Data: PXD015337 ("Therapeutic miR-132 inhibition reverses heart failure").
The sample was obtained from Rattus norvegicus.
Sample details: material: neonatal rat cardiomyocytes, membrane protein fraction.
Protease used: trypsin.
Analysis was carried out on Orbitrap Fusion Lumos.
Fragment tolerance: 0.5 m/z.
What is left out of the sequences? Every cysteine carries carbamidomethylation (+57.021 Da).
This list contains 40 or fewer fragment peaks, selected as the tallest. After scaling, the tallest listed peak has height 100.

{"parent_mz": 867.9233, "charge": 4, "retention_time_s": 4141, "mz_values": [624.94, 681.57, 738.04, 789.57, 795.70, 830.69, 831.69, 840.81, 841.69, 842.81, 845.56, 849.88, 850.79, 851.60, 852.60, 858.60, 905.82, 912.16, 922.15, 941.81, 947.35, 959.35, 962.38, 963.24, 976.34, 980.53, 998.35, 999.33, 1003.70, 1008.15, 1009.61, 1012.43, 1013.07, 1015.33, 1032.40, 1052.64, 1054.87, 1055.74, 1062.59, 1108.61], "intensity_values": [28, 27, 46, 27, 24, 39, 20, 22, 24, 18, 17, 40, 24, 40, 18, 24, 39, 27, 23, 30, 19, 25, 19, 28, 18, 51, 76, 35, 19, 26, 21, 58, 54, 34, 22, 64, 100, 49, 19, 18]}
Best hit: DSSHPVHVDNCILNAESLVCIKEPPAYTFR
Posterior probability: 90%
Could also be: none in contention
Modified residues: only the fixed ones | Chemical formula: C151H234N42O48S2 | Precursor error: +1.1 ppm | Explained intensity: 37% | Backbone bonds with an ion: 6 of 29 | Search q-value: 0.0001 | Protein: Prolyl 3-hydroxylase 1 (P3h1, Q9R1J8) | Position in protein: 573-602
Peak labels: 1054.87 (y18(2+)), 998.35 (y17(2+)), 980.53 (y8), 738.04 (b13(2+)), 851.60 (y7), 905.82 (y15(2+) or b24(3+)), 830.69 (b15(2+) or b22(3+)), 624.94 (b11(2+)), 681.57 (b12(2+)), 1108.61 (y9), 852.60 (y7 M+1)